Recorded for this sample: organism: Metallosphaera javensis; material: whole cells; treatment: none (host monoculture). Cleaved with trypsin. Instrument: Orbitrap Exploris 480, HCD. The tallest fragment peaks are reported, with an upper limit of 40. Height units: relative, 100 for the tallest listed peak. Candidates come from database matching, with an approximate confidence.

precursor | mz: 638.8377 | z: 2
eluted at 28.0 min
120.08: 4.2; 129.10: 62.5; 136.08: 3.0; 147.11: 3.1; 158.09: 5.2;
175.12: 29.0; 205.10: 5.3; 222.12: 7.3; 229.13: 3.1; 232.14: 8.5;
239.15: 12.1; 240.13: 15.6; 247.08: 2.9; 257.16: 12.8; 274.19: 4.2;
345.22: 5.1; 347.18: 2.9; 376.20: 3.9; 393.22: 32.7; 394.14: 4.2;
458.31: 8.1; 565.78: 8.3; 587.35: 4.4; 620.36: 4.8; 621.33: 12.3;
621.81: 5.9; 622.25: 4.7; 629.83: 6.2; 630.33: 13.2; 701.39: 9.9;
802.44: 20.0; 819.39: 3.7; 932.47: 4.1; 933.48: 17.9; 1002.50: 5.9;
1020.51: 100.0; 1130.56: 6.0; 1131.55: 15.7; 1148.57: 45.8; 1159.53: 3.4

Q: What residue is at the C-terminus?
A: R, arginine.

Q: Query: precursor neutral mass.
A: 1275.661 Da, obtained as 2 × (m/z − 1.00728).

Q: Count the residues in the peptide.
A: The peptide is 11 residues long.

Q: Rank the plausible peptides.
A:
  KQSMTNELLGR (0.99)

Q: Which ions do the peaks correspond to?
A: y1-NH3+ (158.09), y1+ (175.12), y2+ (232.14), b2-H2O+ (239.15), b2-NH3+ (240.13), b2+ (257.16), y3+ (345.22), y4+ (458.31), y10-H2O++ (565.78), y5+ (587.35), precursor-H2O++ (629.83), precursor-NH3++ (630.33), y6+ (701.39), y7+ (802.44), y8+ (933.48), y9-H2O+ (1002.50), y9+ (1020.51), y10-H2O+ (1130.56), y10-NH3+ (1131.55), y10+ (1148.57)

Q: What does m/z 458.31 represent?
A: The ion at m/z 458.31 is y4+, corresponding to the last 4 residues (LLGR), charge 1+.